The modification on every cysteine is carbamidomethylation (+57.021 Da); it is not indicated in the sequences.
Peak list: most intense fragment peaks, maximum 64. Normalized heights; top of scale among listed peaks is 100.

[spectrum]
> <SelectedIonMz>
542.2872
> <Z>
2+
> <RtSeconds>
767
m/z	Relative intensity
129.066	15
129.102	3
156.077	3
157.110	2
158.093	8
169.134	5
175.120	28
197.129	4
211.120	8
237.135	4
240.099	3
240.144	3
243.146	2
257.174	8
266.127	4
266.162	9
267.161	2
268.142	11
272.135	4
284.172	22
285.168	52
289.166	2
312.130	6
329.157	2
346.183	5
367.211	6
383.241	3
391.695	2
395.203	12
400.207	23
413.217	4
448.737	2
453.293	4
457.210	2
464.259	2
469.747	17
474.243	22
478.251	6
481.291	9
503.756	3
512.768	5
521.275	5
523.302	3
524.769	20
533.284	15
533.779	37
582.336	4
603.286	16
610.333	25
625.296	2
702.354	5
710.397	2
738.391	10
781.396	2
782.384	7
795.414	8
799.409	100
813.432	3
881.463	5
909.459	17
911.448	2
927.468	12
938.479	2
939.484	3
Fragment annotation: b2+ = 129.066 | y1-H2O+ = 157.110 | y1-NH3+ = 158.093 | internal-PV-CO = 169.134 | y1+ = 175.120 | internal-PV = 197.129 | a3+ = 257.174 | b3-NH3+ = 268.142 | y2-NH3+ = 272.135 | b3+ = 285.168 | y2+ = 289.166 | y3-NH3+ = 329.157 | y3+ = 346.183 | y7-NH3++ = 391.695 | y7++ = 400.207 | a5+ = 453.293 | b5-NH3+ = 464.259 | y8-NH3++ = 469.747 | y4+ = 474.243 | b5+ = 481.291 | parent-H2O++ = 533.284 | parent-NH3++ = 533.779 | a6+ = 582.336 | y5+ = 603.286 | b6+ = 610.333 | internal-PVEQGN = 625.296 | y6+ = 702.354 | a7+ = 710.397 | b7+ = 738.391 | y7-H2O+ = 781.396 | y7-NH3+ = 782.384 | b8+ = 795.414 | y7+ = 799.409 | a9+ = 881.463 | b9+ = 909.459 | y8-NH3+ = 938.479
Proposed peptides:
- GARPVEQGNR | 0.99
Mods: none
Elemental formula: C43H74N18O15
Calculated monoisotopic mass: 1082.5581 Da
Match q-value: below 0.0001

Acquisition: The sample was taken from Dicentrarchus labrax. Conditions of this sample: material: blood serum. Protein digestion was performed with trypsin. Acquired on Orbitrap Exploris 480.